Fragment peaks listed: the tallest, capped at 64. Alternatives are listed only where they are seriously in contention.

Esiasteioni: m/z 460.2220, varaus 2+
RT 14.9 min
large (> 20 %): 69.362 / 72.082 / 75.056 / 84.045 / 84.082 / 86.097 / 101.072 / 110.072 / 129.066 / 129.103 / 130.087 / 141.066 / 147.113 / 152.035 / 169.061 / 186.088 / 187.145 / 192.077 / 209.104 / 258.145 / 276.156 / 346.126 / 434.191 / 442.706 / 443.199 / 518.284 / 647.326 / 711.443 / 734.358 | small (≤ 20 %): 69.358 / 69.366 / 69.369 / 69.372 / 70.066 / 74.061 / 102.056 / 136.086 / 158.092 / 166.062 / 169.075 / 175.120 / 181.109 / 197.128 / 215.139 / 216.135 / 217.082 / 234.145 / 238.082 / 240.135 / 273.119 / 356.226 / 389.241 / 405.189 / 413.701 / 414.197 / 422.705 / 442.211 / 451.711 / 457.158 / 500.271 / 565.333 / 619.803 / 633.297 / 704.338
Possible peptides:
#1 GQSEEIQ[Deamidated]K [near certain]
Elemental formula: C37H62N10O17 | Calculated monoisotopic mass: 918.4294 Da | Bond coverage: 6 of 7 | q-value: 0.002 | Taxon: Mus musculus | Neutral mass: 918.429 Da
Ion assignments: 147.11 -> y1 +K | 276.16 -> y2 +Q[Deamidated] | 389.24 -> y3 +I | 518.28 -> y4 +E | 647.33 -> y5 +E | 734.36 -> y6 +S | 186.09 -> b2 +GQ | 273.12 -> b3 +S | 129.10 -> y1-H2O | 130.09 -> y1-NH3 | 258.15 -> y2-H2O | 500.27 -> y4-H2O | 422.71 -> y7-H2O++ | 169.06 -> b2-NH3 | 158.09 -> a2 | 451.71 -> precursor-NH3++ | 346.13 -> int SEE | 84.05 -> imm(E-H2O) | 84.08 -> imm(K-NH3) | 86.10 -> imm(L/I) | 101.07 -> imm(Q) | 102.06 -> imm(E)

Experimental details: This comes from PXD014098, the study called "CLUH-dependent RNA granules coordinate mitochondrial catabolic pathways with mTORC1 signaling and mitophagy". The specimen is from Mus musculus. The proteins underwent trypsin digestion. MS2 spectra: HCD, acquired on Q Exactive.